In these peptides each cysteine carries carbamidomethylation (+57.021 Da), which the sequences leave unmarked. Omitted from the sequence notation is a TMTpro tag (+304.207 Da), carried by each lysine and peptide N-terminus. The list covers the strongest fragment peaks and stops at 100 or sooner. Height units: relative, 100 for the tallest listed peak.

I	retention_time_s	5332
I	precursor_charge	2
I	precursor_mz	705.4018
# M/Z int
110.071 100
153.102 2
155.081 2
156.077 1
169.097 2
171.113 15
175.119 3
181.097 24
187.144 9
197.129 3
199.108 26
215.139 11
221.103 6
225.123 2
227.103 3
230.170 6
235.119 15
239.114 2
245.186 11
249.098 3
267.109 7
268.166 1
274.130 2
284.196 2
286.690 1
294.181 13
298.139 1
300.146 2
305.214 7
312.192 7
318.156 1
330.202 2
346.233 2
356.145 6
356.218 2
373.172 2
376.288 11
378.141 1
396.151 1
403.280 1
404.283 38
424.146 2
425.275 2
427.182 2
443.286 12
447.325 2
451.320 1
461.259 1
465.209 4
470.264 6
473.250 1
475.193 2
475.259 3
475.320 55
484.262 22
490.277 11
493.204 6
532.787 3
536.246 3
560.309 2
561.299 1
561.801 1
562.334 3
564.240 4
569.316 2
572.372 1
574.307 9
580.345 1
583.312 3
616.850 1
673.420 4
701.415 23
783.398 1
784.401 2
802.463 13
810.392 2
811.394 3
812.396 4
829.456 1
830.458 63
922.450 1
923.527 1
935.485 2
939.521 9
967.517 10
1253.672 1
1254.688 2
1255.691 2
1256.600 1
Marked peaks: y2+ +LL 245.186, y3+ +T 346.233, y4+ +P 443.286, y5+ +H 580.345, y8+ +PEE 935.485, b1+ +V 404.283, b2+ +A 475.320, b3+ +P 572.372, b4+ +E 701.415, b5+ +E 830.458, b6+ +H 967.517, b6++ 484.262, b7++ +P 532.787, b8++ +T 583.312, y4-H2O+ 425.275, y5-H2O+ 562.334, b6-H2O++ 475.259, b8-H2O++ 574.307, a1+ 376.288, a2+ 447.325, a4+ 673.420, a5+ 802.463, a6+ 939.521, internal AP 169.097, internal PT-CO 171.113, internal PT-H2O 181.097, internal TL-CO 187.144, internal TL-H2O 197.129, internal PT 199.108, internal TL 215.139, internal PE 227.103, internal HP 235.119, internal EH-CO 239.114, internal EH-H2O 249.098, internal EH 267.109, internal PTL-H2O 294.181, internal APE 298.139, internal PTL 312.192, internal PEE 356.145, internal EEH-H2O 378.141, internal EEH 396.151, internal APEE 427.182, internal EHPT 465.209, internal PEEH 493.204, immonium H 110.071, cleaved tag 305.214
What it could be:
1. VAPEEHPTLL | secure, 99%
Modifications: only the fixed ones
Elemental formula: C58[13C]7H105N13[15N]2O19
Share of listed intensity explained: 85%
Backbone bonds with an ion: 8 of 9
Precursor neutral mass: 1408.789 Da

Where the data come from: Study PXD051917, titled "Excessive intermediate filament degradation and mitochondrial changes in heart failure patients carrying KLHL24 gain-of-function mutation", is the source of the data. Species sampled: Homo sapiens. The peptides come from proteins digested with trypsin. Setup: Orbitrap Exploris 480, HCD.